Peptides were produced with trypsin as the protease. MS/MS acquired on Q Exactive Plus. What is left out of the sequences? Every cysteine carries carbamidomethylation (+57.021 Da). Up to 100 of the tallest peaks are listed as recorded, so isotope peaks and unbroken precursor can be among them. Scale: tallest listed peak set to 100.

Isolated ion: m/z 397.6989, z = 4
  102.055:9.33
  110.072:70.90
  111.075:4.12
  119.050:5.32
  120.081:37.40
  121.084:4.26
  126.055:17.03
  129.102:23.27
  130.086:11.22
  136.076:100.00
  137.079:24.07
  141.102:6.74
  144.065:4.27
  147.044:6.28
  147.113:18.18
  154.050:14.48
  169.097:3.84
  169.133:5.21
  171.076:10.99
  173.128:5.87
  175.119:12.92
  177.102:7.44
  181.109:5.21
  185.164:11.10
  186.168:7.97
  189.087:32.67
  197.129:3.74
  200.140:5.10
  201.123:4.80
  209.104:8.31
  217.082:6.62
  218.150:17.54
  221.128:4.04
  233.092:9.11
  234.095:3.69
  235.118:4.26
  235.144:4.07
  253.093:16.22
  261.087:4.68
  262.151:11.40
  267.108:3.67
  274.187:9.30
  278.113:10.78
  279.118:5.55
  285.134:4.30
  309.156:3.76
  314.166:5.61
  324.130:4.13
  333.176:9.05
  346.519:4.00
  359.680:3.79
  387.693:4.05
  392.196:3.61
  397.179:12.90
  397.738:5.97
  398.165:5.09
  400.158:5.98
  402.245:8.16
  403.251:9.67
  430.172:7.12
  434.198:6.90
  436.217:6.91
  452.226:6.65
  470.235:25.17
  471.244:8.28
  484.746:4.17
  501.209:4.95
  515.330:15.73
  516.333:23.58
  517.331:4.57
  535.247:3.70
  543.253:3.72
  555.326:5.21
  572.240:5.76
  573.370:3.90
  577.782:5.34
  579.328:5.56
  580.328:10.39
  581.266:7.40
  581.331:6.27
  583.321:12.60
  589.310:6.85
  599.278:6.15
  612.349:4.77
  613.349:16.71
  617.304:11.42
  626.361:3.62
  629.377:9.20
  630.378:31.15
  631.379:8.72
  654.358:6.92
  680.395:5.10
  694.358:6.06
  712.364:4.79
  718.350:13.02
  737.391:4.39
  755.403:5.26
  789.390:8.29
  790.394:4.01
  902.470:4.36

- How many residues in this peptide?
  It has 14 residues.

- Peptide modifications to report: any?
  None to report.

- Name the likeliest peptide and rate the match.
  SEERPSLATFHDAK [confident, 99%]

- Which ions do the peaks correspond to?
  102.055 immonium E
110.072 immonium H
111.075 immonium H isotope
120.081 immonium F
121.084 immonium F isotope
129.102 y1-H2O
130.086 y1-NH3
147.113 y1
189.087 a2
200.140 y2-H2O
201.123 y2-NH3
217.082 b2
218.150 y2
309.156 y5^2+
324.130 int HDA
333.176 y3
359.680 y6^2+
400.158 int FHD
452.226 y4-H2O
470.235 y4
501.209 int TFHD
581.266 b5-H2O
599.278 b5
617.304 y5
718.350 y6
789.390 y7
790.394 y7 isotope
902.470 y8

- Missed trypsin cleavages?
  None.